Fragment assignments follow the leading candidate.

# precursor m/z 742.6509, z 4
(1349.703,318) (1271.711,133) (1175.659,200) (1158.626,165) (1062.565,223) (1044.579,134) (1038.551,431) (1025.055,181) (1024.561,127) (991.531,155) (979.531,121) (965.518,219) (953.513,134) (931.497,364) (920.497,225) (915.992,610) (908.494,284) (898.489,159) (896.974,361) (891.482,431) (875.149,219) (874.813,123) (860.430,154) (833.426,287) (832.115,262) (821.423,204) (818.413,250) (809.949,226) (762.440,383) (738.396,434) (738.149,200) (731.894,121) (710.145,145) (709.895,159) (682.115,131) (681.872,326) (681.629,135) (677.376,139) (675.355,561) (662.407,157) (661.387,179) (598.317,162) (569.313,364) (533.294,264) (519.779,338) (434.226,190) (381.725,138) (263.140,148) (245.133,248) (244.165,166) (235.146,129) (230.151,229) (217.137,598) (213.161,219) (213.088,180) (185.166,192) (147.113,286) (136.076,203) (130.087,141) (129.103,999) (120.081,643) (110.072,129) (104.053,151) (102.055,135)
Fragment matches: 147.11 = y1 +K, 434.23 = y4 +SAE, 533.29 = y5 +V, 661.39 = y6 +K, 762.44 = y7 +T, 381.73 = y7++, 891.48 = y8 +E, 1038.55 = y9 +F, 519.78 = y9++, 569.31 = y10++ +V, 1349.70 = y12 +PD, 675.36 = y12++, 731.89 = y13++ +L, 896.97 = y16++ +KDS, 598.32 = y16+++, 953.51 = y17++ +L, 1024.56 = y19++ +AA, 832.12 = y23+++, 874.81 = y24+++ +K, 908.49 = y25+++ +T, 245.13 = b2 +ML, 821.42 = b7, 920.50 = b8 +V, 991.53 = b9 +A, 1062.57 = b10 +A, 1175.66 = b11 +L, 709.90 = b13++ +KD, 809.95 = b15++ +SL, 915.99 = b17++ +PD, 965.52 = b18++ +V, 129.10 = y1-H2O, 130.09 = y1-NH3, 1158.63 = b11-NH3, 217.14 = a2, 738.15 = precursor-H2O++++, 738.40 = precursor-NH3++++, 213.09 = internal PD, 230.15 = internal TK, 102.06 = imm. E, 104.05 = imm. M, 120.08 = imm. F, 875.15 = y24+++ 13C, 1025.06 = y19++ 13C
Likeliest peptide: MLTKAEFVAALKDSLPDVFETKVSAEK (99%)
Mods: none | Theoretical neutral mass: 2966.5675 Da | Share of listed intensity explained: 76% | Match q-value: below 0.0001 | Taxon: Nitratidesulfovibrio vulgaris | Measured neutral mass: 2966.574 Da | Order taken from the database: M1-L2, A5-F7, K12-D13, P16-D17, S24-E26

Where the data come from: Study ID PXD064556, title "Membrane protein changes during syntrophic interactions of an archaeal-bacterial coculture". Species in the dataset: Nitratidesulfovibrio vulgaris str. Hildenborough and Methanococcus maripaludis S2. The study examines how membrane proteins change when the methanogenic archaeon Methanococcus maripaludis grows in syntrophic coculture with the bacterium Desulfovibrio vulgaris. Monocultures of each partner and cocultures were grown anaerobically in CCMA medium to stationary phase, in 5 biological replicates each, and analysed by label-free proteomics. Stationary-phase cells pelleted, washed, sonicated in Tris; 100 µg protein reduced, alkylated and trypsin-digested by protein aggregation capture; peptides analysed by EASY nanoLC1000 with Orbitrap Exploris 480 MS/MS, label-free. Digestion enzyme: trypsin. Data were collected with HCD fragmentation on Orbitrap Exploris 480.